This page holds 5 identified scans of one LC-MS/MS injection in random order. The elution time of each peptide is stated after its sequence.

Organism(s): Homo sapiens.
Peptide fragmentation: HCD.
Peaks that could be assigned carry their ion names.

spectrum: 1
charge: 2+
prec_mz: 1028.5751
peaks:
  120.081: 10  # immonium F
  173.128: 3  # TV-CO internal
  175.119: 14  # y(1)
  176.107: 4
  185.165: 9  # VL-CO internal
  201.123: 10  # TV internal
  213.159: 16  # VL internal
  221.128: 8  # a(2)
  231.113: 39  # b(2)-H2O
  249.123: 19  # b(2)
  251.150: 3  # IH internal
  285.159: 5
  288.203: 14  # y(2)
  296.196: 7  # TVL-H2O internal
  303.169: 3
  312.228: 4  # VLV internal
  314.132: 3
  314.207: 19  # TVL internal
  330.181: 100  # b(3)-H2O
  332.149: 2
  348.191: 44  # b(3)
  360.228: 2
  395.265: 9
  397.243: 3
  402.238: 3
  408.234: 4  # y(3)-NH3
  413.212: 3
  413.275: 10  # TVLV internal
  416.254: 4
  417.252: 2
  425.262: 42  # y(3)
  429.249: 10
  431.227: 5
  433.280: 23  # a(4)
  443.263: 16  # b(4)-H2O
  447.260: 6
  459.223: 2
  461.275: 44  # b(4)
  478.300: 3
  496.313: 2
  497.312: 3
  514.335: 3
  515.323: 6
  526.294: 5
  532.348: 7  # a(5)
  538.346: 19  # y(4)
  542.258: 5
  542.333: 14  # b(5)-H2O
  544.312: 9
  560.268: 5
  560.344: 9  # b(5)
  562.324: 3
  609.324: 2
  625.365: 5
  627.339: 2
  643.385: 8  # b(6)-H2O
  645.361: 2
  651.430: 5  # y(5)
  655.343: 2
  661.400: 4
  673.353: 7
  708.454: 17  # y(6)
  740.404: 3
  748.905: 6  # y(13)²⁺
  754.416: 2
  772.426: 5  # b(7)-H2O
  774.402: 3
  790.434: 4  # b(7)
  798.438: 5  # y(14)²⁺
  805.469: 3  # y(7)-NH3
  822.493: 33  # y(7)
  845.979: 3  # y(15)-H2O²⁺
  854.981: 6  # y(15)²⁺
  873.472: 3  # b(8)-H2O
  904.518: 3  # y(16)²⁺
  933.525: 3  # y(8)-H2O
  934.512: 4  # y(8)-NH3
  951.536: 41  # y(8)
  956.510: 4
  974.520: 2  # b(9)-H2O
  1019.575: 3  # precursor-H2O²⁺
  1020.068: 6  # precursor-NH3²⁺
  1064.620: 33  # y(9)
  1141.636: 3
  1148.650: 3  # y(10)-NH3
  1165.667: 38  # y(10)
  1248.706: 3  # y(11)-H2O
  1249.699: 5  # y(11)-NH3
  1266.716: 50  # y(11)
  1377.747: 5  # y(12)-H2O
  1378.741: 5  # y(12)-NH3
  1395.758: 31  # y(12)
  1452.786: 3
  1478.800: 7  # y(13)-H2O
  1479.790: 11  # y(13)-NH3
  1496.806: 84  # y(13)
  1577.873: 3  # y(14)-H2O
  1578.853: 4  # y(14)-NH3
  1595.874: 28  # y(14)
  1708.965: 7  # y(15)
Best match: FTVLVTETTLENGLIHLR (99%)
RT (min): 59.2

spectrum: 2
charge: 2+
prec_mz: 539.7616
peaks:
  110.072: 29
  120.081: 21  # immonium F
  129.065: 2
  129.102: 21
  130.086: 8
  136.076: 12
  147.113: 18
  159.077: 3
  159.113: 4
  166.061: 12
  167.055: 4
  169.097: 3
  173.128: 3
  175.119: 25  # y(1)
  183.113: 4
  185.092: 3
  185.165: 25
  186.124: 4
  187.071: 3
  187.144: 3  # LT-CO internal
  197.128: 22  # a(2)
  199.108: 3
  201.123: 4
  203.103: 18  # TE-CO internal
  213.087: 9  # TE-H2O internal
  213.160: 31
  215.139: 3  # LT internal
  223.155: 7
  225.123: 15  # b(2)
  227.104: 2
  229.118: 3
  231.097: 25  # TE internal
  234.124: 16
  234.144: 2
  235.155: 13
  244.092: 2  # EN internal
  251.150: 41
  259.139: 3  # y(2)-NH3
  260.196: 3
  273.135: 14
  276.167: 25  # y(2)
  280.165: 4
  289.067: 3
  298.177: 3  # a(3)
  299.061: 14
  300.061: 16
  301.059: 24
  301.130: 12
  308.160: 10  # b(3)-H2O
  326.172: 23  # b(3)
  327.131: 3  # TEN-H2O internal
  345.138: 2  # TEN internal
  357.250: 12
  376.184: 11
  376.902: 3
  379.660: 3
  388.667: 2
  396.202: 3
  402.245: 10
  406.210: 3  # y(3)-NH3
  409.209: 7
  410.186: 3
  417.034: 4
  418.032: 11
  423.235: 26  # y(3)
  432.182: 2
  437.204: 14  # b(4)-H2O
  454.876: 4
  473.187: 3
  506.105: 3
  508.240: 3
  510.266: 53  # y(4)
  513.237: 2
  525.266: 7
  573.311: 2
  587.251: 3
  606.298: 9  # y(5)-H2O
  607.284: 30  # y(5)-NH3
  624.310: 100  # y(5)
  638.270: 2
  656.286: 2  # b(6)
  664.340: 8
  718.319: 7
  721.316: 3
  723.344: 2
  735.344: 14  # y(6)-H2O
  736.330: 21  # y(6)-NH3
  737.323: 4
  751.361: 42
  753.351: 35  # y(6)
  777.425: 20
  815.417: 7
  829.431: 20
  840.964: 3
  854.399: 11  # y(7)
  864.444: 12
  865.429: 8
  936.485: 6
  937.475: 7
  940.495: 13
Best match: (pyro)-QLTENSFTR (99%)
RT (min): 37.7

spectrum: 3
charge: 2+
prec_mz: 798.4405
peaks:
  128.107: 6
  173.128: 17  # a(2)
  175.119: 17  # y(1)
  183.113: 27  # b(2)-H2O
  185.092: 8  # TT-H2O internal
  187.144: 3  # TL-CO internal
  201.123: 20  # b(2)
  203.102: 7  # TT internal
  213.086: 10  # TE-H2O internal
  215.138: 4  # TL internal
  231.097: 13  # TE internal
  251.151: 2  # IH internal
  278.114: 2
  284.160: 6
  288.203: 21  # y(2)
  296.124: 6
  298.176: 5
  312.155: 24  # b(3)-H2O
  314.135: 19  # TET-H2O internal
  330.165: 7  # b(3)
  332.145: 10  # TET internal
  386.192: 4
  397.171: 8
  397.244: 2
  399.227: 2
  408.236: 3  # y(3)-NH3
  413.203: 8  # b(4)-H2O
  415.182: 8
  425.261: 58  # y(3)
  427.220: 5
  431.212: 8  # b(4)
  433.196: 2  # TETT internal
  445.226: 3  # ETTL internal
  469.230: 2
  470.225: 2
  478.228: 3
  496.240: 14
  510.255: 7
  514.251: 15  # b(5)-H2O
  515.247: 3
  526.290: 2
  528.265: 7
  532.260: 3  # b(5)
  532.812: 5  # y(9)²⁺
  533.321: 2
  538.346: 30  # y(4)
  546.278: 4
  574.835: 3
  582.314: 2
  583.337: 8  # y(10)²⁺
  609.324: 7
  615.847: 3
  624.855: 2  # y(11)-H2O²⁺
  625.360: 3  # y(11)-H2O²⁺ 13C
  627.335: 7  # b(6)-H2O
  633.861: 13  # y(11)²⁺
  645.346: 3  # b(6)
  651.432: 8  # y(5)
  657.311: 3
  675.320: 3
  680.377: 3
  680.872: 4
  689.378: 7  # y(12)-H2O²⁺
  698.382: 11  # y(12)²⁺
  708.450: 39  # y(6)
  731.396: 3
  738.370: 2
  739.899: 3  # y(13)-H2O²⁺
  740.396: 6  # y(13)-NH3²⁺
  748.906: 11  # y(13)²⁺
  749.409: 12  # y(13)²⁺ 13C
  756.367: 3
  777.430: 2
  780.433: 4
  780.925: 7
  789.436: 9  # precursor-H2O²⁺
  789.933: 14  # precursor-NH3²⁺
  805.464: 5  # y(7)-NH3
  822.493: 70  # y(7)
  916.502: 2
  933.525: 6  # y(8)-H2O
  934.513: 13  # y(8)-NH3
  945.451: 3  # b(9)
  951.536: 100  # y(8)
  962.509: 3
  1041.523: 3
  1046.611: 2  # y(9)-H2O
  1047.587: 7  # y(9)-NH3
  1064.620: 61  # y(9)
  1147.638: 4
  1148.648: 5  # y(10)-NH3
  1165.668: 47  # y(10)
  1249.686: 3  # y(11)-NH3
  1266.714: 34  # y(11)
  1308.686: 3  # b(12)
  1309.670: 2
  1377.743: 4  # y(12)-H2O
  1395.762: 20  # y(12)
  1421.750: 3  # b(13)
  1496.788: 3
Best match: VTETTLENGLIHLR (99%)
RT (min): 45.5

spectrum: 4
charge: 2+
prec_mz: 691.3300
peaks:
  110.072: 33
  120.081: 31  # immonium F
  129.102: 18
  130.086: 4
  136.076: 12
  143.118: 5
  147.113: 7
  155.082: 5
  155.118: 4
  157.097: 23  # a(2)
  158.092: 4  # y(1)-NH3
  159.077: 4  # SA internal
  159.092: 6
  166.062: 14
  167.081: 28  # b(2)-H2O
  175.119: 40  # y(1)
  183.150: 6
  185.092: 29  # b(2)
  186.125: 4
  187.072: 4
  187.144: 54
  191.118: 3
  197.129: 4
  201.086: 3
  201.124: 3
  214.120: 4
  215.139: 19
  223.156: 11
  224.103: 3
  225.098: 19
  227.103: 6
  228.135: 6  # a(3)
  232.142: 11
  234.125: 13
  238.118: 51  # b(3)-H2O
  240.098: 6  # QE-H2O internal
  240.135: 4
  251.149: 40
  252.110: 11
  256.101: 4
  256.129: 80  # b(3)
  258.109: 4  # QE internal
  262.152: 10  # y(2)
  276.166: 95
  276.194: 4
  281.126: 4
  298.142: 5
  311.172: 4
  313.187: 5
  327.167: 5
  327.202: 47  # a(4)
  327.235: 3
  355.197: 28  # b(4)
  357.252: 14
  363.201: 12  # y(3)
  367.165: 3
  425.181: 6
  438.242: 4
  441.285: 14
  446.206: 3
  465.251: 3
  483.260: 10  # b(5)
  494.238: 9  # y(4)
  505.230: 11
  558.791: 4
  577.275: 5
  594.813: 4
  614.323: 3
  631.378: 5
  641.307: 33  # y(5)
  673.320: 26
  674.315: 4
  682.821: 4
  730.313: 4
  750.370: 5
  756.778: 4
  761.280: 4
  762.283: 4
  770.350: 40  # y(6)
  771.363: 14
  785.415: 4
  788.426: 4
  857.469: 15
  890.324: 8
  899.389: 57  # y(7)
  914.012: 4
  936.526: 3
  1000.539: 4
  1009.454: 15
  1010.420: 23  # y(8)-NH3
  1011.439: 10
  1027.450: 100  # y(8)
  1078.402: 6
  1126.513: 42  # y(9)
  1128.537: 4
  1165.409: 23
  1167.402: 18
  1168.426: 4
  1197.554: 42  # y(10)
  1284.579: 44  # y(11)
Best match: PSAVQEEFMTSR (90%)
RT (min): 44.4

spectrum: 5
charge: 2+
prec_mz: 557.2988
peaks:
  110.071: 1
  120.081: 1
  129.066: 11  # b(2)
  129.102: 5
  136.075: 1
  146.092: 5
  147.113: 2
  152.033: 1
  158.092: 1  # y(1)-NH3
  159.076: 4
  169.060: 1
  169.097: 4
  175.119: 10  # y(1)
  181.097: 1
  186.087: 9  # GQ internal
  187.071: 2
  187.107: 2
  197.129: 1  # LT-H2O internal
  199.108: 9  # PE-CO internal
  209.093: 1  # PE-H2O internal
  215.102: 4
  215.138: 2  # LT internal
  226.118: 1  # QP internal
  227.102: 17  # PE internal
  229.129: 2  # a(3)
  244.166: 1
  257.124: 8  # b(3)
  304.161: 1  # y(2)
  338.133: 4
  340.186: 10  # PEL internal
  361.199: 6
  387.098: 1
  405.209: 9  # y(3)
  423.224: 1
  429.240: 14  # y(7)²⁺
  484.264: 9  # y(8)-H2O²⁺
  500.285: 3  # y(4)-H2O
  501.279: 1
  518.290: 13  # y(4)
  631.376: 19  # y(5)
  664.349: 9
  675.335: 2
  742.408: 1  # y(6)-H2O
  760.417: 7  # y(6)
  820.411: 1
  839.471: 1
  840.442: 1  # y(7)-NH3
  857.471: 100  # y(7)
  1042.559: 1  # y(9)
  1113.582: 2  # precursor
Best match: AGQPELLTER (99%)
RT (min): 34.5